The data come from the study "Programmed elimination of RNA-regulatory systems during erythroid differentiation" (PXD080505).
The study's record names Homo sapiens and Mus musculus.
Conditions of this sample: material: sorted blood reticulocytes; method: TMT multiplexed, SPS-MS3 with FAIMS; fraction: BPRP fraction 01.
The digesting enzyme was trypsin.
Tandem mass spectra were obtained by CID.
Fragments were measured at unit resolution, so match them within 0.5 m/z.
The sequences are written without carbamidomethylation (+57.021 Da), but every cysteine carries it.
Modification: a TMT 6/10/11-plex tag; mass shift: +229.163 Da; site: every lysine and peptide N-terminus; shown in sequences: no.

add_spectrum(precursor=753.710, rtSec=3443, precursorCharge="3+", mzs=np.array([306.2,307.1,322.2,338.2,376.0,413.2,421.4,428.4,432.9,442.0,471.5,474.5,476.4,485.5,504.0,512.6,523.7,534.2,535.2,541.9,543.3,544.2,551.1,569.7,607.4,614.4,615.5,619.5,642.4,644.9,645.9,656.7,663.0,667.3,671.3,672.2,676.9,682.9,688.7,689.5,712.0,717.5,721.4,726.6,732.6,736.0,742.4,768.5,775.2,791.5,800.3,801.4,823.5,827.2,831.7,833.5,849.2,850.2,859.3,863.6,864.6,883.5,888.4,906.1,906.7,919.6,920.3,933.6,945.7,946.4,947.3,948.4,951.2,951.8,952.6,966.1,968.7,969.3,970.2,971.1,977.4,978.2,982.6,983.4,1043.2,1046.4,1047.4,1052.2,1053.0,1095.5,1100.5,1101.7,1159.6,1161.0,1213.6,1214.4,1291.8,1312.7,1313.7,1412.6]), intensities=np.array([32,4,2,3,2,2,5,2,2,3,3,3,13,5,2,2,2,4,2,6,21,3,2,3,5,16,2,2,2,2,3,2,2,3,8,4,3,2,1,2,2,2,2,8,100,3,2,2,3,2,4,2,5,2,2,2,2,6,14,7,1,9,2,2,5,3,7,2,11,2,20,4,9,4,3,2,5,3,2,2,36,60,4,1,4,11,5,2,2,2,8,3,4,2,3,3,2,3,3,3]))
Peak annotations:
b17++: 977.4
y2: 306.2
b3: 543.3
y7: 947.3
b4: 614.4
y16++: 859.3
b9-H2O++: 476.4
y8: 1046.4
b10: 1100.5
y5: 671.3
b15++: 863.6
y8 iso1: 1047.4
b11++: 607.4
y15++: 823.5
b18++: 1043.2
y6: 800.3
y9: 1159.6
y4: 534.2
y7 iso1: 948.4
y5 iso1: 672.2
b10 iso1: 1101.7
b12: 1312.7
b11: 1213.6
b11 iso1: 1214.4
b3 iso1: 544.2
b12 iso1: 1313.7
y10++: 645.9
y4 iso1: 535.2
b4 iso1: 615.5
y6 iso1: 801.4
Candidate peptides: {"VVDAPGGGSMLVM[Oxidation]EHLDMR": "confident, 99%"}
Modified residues: oxidation on M13 | Formula: C92[13C]4H160N25[15N]O30S3 | Bond coverage: 11 of 18 | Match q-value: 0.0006 | Protein's organism: Mus musculus | Observed mass: 2258.108 Da